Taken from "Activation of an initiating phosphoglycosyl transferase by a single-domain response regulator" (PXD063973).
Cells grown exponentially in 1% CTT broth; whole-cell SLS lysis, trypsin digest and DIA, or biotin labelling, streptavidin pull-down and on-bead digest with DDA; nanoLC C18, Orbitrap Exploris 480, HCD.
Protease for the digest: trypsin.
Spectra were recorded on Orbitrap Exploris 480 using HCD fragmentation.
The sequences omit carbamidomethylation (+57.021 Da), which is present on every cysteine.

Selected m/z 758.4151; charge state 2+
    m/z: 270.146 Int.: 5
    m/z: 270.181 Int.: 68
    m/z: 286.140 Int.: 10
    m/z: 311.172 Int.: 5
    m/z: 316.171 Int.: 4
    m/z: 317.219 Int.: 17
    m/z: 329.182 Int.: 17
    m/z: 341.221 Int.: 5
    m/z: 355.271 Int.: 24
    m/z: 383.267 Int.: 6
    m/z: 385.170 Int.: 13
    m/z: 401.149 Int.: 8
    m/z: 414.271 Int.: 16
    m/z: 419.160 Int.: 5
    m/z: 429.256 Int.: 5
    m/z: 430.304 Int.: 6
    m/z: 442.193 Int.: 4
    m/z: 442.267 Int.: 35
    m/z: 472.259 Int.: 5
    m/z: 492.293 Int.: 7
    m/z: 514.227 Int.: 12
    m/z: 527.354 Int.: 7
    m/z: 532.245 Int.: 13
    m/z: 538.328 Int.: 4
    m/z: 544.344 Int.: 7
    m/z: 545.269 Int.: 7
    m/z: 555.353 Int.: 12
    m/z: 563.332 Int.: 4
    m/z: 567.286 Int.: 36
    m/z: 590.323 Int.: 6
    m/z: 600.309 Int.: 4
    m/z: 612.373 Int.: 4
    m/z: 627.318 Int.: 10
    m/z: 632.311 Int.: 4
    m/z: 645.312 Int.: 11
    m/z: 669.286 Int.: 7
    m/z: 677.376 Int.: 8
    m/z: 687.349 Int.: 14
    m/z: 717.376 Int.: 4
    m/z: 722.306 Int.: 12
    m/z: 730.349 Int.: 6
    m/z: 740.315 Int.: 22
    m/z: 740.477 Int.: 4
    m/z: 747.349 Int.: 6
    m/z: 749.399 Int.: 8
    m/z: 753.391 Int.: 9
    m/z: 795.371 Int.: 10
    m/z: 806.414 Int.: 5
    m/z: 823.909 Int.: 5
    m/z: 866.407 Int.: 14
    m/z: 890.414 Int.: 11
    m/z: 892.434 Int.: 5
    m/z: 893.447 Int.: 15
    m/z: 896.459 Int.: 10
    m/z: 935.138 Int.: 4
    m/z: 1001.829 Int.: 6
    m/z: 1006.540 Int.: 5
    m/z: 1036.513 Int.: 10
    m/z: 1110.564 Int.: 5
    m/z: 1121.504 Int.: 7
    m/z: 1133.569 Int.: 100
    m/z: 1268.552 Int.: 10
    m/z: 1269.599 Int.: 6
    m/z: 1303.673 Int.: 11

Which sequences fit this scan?
LVGLPGIAYVCEPK
Match confidence: very high, 99%
Could also be: none in contention

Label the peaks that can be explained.
  1133.569 y10
  270.181 b3
  567.286 y10++
  355.271 a4
  866.407 y7
  1303.673 y12
  795.371 y6
  1036.513 y9
  383.267 b4
  632.311 y5

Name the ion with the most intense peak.
The peak at m/z 1133.569 is assigned to y10, which represents the last 10 residues (PGIAYVCEPK), charge 1+.

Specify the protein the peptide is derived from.
DNA ligase (ligA, Q1D0P7), residues 104 to 117.

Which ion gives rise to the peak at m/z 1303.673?
The annotation at m/z 1303.673 is y12, which stands for the last 12 residues (GLPGIAYVCEPK), charge 1+.

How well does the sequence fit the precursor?
Calc. m/z 758.4156, error -0.7 ppm.